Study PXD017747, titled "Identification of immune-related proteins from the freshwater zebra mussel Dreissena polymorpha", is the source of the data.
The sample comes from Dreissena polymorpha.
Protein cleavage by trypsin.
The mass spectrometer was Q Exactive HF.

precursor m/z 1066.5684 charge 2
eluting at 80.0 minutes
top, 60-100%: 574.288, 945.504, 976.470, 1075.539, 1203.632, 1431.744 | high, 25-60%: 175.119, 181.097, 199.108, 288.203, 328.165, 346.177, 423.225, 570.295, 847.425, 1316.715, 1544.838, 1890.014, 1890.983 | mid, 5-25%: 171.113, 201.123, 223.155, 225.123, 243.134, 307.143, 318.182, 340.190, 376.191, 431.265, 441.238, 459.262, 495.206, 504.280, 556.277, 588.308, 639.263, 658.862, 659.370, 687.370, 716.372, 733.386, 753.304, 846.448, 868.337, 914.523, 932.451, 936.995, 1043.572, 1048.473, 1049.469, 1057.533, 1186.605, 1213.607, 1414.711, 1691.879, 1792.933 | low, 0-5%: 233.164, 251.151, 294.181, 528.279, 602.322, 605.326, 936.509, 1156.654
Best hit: (ac)-SIPTFIDIKVENQTSELR - almost certain
Chemical formula: C94H154N24O32; Theoretical neutral mass: 2131.1161 Da; Precursor error: +2.9 ppm; Explained intensity: 86%; Bonds covered: 15 of 17; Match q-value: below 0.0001; Protein: Eukaryotic translation initiation factor 3 subunit M (DPMN_000778, A0A9D4MK79); Stretches of unproven order: S1-I2, S15-E16
Matched peaks:
171.113 internal-PT-CO
175.119 y1
181.097 internal-PT-H2O
199.108 internal-PT
225.123 b2-H2O
243.134 b2
288.203 y2
328.165 internal-PTF-H2O
340.190 b3
346.177 internal-PTF
423.225 b4-H2O
441.238 b4
459.262 internal-IPTF
504.280 y4
570.295 b5-H2O
574.288 internal-PTFID
588.308 b5
602.322 y10++
605.326 y5
658.862 y11++
659.370 y11++ M+1
687.370 internal-PTFIDI
716.372 y12++
733.386 y6
846.448 y14++
847.425 y7
936.509 y16-H2O++
936.995 y16-NH3++
945.504 y16++
976.470 y8
1057.533 y9-H2O
1075.539 y9
1156.654 b10
1186.605 y10-NH3
1203.632 y10
1316.715 y11
1414.711 y12-NH3
1431.744 y12
1544.838 y13
1691.879 y14
1792.933 y15
1890.014 y16